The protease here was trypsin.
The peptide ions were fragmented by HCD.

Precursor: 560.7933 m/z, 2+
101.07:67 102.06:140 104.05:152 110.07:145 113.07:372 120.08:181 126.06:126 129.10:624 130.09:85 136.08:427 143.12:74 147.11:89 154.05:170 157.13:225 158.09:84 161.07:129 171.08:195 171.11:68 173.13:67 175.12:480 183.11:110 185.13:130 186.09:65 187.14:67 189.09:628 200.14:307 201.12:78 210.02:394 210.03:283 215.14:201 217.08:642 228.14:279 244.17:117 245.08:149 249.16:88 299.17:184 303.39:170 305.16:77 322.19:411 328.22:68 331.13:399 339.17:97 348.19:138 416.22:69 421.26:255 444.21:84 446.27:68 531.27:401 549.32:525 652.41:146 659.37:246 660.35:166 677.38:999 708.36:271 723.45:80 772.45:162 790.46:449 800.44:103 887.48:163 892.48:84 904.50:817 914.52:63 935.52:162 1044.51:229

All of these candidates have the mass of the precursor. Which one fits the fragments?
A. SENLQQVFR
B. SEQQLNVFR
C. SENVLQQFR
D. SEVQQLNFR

A
Matched b and y ions per candidate: 10 for A, 5 for B, 6 for C and 7 for D.

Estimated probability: 99%
Peak annotations:
  677.38 y5
  904.50 y7
  217.08 b2
  189.09 a2
  549.32 y4
  175.12 y1
  790.46 y6
  322.19 y2
  331.13 b3
  200.14 internal NL-CO
  228.14 internal NL
  421.26 y3
  120.08 imm(F)
  660.35 y5-NH3
  887.48 y7-NH3
  102.06 imm(E)
  444.21 b4
  158.09 y1-NH3
  305.16 y2-NH3
  416.22 a4
  101.07 imm(Q)